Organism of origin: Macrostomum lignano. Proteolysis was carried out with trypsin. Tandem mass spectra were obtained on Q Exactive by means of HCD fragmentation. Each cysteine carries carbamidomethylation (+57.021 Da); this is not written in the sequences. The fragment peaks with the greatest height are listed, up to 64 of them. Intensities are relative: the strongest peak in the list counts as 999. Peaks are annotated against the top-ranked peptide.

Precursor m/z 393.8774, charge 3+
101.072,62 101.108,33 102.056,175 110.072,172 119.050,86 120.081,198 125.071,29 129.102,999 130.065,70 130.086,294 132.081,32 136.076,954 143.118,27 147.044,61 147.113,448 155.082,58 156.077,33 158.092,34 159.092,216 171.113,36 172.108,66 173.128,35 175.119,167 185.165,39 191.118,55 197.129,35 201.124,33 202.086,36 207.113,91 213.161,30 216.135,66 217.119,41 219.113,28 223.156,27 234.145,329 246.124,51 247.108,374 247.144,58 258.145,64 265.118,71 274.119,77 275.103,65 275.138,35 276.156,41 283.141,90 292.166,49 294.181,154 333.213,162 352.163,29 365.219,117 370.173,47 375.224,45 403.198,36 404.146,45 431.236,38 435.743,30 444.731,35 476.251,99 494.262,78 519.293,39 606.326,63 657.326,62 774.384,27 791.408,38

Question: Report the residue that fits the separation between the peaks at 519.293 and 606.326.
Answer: Between the peaks lies a gap of 87.033, matching serine (S), for which the residue mass is 87.032.

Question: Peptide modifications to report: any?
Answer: Nope.

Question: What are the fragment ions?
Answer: y1 +K at 147.113; y2 +S at 234.145; y3 +V at 333.213; y4 +W at 519.293; y5 +S at 606.326; y7 +GQ at 791.408; y8++ +P at 444.731; b2 +YK at 292.166; y1-H2O at 129.102; y1-NH3 at 130.086; y2-H2O at 216.135; y2-NH3 at 217.119; y7-NH3 at 774.384; b2-NH3 at 275.138; internal PGQ at 283.141; internal PGQS at 370.173; imm(Q) at 101.072; imm(K) at 101.108; imm(Y) at 136.076; imm(W) at 159.092

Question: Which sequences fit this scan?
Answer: YKPGQSWVSK - confident, 99%

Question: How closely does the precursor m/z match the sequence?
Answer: The calculated m/z equals 393.8767; accordingly, the error equals +1.7 ppm.

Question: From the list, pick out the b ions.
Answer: b2.